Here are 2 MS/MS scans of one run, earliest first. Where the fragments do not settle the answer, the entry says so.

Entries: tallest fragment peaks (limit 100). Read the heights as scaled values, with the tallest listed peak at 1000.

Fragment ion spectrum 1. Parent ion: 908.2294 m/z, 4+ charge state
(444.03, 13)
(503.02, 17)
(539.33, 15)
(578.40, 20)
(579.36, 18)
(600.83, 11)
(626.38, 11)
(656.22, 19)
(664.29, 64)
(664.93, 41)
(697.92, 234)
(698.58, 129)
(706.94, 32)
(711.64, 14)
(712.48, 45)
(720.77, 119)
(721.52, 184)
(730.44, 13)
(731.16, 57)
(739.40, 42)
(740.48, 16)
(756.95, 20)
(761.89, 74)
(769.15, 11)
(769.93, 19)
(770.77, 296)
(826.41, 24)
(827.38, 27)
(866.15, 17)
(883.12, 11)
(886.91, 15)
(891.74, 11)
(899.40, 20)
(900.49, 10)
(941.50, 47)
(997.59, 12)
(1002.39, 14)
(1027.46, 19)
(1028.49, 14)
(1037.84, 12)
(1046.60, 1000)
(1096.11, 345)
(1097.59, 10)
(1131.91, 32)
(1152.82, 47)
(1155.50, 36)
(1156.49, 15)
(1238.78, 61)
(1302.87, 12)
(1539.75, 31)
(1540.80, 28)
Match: [+304.2071]-YASIC[+57.0215]QQN[+0.9840]GIVPIVEPEILPDGDHDLK[+304.2071]
Match probability: 45%
Fragment assignments: 664.29 [b9++]; 697.92 [y16+++]; 720.77 [b10++]; 721.52 [b4-H2O+]; 739.40 [b4+]; 740.48 [b4+ isotope]; 770.77 [b11++]; 941.50 [y14++]; 1155.50 [b7+]; 1156.49 [b7+ isotope]; 1539.75 [b11+]; 1540.80 [b11+ isotope]

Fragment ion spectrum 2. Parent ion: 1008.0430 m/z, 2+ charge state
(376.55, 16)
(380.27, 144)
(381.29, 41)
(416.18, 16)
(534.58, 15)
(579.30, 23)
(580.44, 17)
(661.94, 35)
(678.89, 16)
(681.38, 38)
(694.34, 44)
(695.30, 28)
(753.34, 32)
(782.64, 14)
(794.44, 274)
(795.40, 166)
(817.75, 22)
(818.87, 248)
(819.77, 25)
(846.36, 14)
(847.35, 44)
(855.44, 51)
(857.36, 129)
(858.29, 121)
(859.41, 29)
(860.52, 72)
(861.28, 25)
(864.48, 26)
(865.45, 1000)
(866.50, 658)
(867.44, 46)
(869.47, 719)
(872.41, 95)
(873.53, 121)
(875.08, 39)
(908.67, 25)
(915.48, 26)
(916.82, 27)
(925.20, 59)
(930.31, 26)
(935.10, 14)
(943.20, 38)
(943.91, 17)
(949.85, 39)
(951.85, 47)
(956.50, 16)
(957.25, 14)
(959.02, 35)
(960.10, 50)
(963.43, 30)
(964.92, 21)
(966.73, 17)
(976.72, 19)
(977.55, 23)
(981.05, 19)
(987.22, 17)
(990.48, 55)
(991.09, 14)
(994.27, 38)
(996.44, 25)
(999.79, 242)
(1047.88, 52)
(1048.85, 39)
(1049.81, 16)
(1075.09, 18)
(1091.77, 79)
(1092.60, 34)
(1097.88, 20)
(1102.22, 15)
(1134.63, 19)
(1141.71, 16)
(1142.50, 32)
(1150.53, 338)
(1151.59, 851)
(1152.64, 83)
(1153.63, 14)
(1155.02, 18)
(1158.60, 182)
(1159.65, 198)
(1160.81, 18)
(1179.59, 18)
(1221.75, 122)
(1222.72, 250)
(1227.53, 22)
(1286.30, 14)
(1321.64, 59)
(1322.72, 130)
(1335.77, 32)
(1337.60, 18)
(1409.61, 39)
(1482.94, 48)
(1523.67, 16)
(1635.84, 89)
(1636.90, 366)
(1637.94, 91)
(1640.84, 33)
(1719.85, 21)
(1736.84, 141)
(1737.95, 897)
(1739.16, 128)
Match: [+304.2071]-AGTFIAPPVYSNITPY
Match probability: 99%
PTMs: a TMTpro tag on the N-terminus | Formula: C90[13C]7H144N18[15N]2O26 | Explained intensity: 35% | Bonds covered: 7 of 15 | Stretches of unproven order: A1-F4, P7-V9, S11-I13, P15-Y16
Fragment assignments: 380.27 [y3+]; 381.29 [y3+ isotope]; 681.38 [b4+]; 694.34 [y6+]; 794.44 [b5+]; 795.40 [b5+ isotope]; 847.35 [b6-H2O+]; 857.36 [y7+]; 865.45 [b6+]; 866.50 [b6+ isotope]; 1150.53 [y10+]; 1158.60 [b9+]; 1221.75 [y11+]; 1321.64 [b10+]; 1635.84 [b13+]; 1719.85 [b14-NH3+]; 1736.84 [b14+]

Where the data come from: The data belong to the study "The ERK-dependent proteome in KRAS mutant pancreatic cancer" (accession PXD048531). In terms of species, the sample is from Homo sapiens. The study maps ERK-dependent protein and phosphosite changes in KRAS mutant pancreatic cancer cell lines treated with the selective ERK1/2 inhibitor SCH772984 or DMSO for 1 and 24 h. Each cell line forms one TMTpro 16-plex set (quadruplicates per condition and time), fractionated by high-pH reversed phase and analysed for global proteome and Fe-NTA/TiO2-enriched phosphoproteome. Sample details: material: cultured cells; health: pancreatic ductal adenocarcinoma (KRAS mutant); extract: total peptides (global proteome); multiplexed conditions: SCH772984 1 uM vs vehicle (DMSO), 1 h and 24 h; fraction: 15. The protein sample was treated with trypsin for digestion. Peptides were fragmented with CID and the spectra were recorded on Orbitrap Fusion Lumos. Fragment m/z values are accurate only to about 0.5.